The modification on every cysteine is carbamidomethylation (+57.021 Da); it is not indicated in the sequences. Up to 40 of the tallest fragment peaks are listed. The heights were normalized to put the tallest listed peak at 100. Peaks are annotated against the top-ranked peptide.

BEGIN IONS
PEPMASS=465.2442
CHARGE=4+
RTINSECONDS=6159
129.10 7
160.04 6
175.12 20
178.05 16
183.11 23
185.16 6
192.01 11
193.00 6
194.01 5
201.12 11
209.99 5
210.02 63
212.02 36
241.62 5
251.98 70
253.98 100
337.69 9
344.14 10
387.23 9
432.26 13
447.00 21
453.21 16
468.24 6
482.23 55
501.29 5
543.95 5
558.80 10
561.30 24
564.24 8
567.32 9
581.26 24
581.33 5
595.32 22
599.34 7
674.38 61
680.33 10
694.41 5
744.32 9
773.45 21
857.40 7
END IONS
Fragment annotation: y(1) (175.12), y(3) (432.26), y(4) (561.30), y(5) (674.38), y(5)^2 (337.69), y(6) (773.45), y(6)^2 (387.23), y(8)^2 (501.29), y(9)^2 (558.80), y(13)^3 (543.95), b(3) (344.14), b(7) (857.40), b(4)-H2O (482.23), b(4)-H2O^2 (241.62), b(5)-H2O (595.32), a(2) (201.12)
Top hit: EVDRLEDDLVLEKER, secure
Matched intensity: 38%
From protein: Tropomyosin-1, isoforms 9A/A/B (Tm1, P06754)
Species: Drosophila melanogaster
Order not fixed by the main ion series: E1-V2, R4-E6, D8-L9, K13-E14

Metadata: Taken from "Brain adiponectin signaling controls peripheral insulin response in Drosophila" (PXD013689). Organism of origin: Drosophila melanogaster. The sample: material: whole larvae lysate; extract: anti-Myc immunoprecipitation. The digest was prepared with trypsin. Analysis was carried out on Q Exactive.